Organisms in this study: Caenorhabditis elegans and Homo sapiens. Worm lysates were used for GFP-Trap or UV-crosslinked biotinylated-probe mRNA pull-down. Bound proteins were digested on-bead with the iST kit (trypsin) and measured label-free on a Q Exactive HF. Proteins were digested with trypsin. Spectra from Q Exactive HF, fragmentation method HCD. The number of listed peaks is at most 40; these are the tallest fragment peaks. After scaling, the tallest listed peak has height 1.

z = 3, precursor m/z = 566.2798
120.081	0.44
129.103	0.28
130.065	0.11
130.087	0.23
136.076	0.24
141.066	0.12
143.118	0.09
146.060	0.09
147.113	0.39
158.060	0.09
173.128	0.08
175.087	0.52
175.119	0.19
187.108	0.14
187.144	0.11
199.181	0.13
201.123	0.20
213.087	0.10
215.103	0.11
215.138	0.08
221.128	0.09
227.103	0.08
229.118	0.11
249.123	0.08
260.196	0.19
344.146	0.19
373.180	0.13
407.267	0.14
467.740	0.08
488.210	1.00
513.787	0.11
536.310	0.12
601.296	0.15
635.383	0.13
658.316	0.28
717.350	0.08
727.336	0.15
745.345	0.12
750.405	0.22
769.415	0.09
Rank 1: RTDDIGSW[Oxidation]DVEFLK
Reliability: 90%
Other candidates: none
Molecular formula: C75H113N19O26; Calculated mass: 1695.8104 Da; Precursor mass error: +4.2 ppm; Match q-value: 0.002; Source protein: Skp1-related protein (skr-1, G5ECU1); Protein positions: 95-108; Species: Caenorhabditis elegans; Order not shown by the fragments: R1-D3
Peak annotations: {"120.081": "immonium F", "129.103": "y1-H2O", "130.087": "y1-NH3", "147.113": "y1", "187.108": "int. DV-CO", "201.123": "int. DI-CO", "215.103": "int. DV", "229.118": "int. DI", "260.196": "y2", "344.146": "int. DDI", "373.180": "b3", "407.267": "y3", "467.740": "y7-H2O 2+", "488.210": "b4", "536.310": "y4", "601.296": "b5", "635.383": "y5", "658.316": "b6", "717.350": "a7", "727.336": "b7-H2O", "745.345": "b7", "750.405": "y6"}